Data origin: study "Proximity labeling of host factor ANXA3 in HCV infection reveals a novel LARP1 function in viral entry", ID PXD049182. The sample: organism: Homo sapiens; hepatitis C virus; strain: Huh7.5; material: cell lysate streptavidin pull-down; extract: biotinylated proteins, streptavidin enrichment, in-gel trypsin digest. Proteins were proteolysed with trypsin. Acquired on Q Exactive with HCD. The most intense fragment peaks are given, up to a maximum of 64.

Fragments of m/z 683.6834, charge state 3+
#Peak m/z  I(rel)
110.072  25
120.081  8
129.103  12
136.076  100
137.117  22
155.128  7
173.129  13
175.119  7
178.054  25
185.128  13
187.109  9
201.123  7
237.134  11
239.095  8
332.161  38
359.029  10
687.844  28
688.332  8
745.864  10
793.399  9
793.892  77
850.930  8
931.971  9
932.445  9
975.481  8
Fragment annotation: {"y1": 185.128, "y12++": 687.844, "y14++": 793.892, "y16++": 931.971, "y17++": 975.481, "b2": 187.109, "b8": 932.445, "b3-H2O": 332.161, "imm(Y)": 136.076}
Putative IDs:
- VSYIPDEQIAQGPENGR[+10.0083]R[+10.0083]: probable, 90%
Monoisotopic mass: 2048.0190 Da; Matched intensity: 60%; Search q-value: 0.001; Neutral mass: 2048.028 Da